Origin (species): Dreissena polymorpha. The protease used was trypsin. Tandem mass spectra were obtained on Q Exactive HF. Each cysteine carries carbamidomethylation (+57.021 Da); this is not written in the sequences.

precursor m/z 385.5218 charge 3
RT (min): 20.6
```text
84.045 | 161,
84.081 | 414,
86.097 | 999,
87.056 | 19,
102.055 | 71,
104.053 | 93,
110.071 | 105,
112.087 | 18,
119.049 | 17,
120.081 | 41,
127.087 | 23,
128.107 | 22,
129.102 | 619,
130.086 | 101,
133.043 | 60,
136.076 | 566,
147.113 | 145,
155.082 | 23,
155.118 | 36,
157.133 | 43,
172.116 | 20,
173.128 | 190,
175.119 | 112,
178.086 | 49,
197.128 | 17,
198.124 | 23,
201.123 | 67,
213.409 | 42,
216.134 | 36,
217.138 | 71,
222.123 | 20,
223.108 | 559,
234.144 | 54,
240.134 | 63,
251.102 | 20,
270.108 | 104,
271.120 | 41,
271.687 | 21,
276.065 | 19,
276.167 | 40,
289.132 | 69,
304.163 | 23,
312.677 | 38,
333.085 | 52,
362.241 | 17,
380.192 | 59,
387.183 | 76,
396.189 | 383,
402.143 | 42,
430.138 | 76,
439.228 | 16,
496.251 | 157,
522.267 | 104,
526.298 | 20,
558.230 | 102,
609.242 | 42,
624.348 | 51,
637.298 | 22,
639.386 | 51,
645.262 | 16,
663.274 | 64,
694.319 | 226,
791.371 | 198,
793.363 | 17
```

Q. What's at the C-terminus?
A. The residue is lysine (K).

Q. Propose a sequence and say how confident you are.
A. LSYPGDCKSK (0.99)

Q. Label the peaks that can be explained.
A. y1 +K = 147.11, y2 +S = 234.14, y3 +K = 362.24, y4 +C = 522.27, y5 +D = 637.30, y6 +G = 694.32, y7 +P = 791.37, y7^2 = 396.19, b2 +LS = 201.12, y1-H2O = 129.10, y1-NH3 = 130.09, y2-H2O = 216.13, y7-H2O^2 = 387.18, a2 = 173.13, PG-CO internal = 127.09, PG internal = 155.08, SY-CO internal = 223.11, SY internal = 251.10, PGD internal = 270.11, DC internal = 276.07, CK internal = 289.13, GDC internal = 333.09, PGDC internal = 430.14, PGDCK internal = 558.23, PGDCKS internal = 645.26, immonium K-NH3 = 84.08, immonium L/I = 86.10, immonium C(cam) = 133.04, immonium Y = 136.08

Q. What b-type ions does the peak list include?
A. b2.

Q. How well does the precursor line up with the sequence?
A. The m/z should be 385.5219 in theory, so the error is -0.2 ppm.

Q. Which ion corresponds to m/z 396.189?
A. The signal at m/z 396.189 is annotated y7^2: the last 7 residues (PGDCKSK), charge 2+.